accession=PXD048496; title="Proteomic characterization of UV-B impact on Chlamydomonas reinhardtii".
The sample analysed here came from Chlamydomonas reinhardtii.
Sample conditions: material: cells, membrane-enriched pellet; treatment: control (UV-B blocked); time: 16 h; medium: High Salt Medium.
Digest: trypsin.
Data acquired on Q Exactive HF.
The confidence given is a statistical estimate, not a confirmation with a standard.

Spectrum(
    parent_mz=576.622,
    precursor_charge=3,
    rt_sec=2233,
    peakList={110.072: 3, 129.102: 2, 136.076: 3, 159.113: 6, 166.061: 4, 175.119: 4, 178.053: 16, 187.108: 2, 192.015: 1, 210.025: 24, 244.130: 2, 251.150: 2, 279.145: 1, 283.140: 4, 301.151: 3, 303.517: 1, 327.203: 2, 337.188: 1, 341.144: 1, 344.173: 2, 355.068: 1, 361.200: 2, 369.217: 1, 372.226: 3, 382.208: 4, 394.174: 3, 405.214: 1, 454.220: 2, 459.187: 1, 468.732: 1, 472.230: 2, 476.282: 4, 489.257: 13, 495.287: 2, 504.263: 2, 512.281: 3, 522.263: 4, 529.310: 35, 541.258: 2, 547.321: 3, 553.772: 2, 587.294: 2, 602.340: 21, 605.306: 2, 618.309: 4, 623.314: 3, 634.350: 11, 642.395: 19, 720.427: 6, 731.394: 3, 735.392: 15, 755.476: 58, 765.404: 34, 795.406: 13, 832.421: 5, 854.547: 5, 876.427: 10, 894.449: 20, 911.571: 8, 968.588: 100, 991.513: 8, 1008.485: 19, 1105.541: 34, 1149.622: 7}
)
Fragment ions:
175.119 y1 +R
361.200 y2 +W
489.257 y3 +Q
602.340 y4 +I
765.404 y5 +Y
894.449 y6 +E
1008.485 y7 +N
1105.541 y8 +P
166.061 b1 +[+27.9949]-H
279.145 b2 +L
394.174 b3 +D
522.263 b4 +K
623.314 b5 +T
344.173 y2-NH3
472.230 y3-NH3
605.306 b5-H2O
251.150 a2
327.203 internal KTP
341.144 internal PNE
405.214 internal YIQ
110.072 Imm-H
136.076 Imm-Y
Leading candidate: [+27.9949]-HLDKTPNEYIQWR [90%]
Calculated monoisotopic mass: 1726.8427 Da
Intensity explained: 31%
Bonds covered: 12 of 12
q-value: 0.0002
Residues the ladder does not order: none